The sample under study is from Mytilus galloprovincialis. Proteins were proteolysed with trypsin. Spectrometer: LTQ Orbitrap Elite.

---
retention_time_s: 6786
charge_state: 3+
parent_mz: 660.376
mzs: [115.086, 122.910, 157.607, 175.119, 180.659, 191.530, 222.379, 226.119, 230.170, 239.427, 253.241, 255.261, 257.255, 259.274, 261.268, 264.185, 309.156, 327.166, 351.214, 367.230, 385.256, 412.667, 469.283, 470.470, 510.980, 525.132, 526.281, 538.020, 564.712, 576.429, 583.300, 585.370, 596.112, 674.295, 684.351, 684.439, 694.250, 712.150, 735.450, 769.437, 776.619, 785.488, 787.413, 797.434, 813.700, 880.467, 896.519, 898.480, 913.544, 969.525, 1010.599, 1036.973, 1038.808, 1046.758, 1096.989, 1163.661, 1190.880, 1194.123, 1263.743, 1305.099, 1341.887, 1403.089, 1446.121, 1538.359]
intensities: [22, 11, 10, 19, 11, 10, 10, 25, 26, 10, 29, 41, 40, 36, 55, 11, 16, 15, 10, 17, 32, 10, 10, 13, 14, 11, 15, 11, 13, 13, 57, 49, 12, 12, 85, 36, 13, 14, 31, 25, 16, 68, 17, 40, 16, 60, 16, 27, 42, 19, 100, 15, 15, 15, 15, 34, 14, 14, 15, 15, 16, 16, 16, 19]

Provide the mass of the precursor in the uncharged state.
A neutral mass of 1978.106 Da follows from (m/z − 1.00728) × 3.

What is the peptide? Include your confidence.
[TMT6plex]-HTDTLTAPQTVSLPLR
Match confidence: 99%
Also possible: none close

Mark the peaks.
  175.119 y(1)
  226.119 internal PQ
  230.170 whole tag
  309.156 internal PQT-18
  327.166 internal PQT
  367.230 b(1)
  385.256 y(3)
  583.300 b(3)
  585.370 y(5)
  684.351 b(4)
  684.439 y(6)
  769.437 a(5)
  785.488 y(7)
  797.434 b(5)
  880.467 b(6)-18
  896.519 y(8)-17
  898.480 b(6)
  913.544 y(8)
  969.525 b(7)
  1010.599 y(9)

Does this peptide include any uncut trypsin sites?
It has none.